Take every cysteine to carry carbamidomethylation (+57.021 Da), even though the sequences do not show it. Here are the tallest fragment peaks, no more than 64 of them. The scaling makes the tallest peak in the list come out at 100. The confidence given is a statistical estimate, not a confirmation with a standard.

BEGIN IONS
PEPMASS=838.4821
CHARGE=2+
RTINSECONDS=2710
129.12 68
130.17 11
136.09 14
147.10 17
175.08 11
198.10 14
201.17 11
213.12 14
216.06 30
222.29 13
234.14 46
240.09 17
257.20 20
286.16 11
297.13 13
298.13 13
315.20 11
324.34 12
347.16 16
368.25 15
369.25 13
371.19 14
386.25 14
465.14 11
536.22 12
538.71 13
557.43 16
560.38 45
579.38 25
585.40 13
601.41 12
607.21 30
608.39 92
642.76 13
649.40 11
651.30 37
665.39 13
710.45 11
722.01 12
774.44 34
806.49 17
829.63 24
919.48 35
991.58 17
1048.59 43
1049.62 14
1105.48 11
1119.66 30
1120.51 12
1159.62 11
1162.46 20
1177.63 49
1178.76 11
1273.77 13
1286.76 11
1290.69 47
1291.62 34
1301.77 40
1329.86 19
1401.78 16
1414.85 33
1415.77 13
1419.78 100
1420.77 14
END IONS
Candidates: unknown
Precursor neutral mass: 1674.950 Da

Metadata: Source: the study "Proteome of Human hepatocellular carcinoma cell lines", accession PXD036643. Taxon: Homo sapiens. Sample conditions: run type: fraction series; strain: HCCLM3; material: cultured cells; health: hepatocellular carcinoma; medium: DMEM with 10% fetal bovine serum; extract: whole-cell lysate tryptic peptides, high-pH reversed-phase fractionated; fraction: 5. Proteins were digested with trypsin. The measurements used Q Exactive HF as the mass spectrometer and HCD for fragmentation. MS2 resolution: low (0.5 m/z tolerance).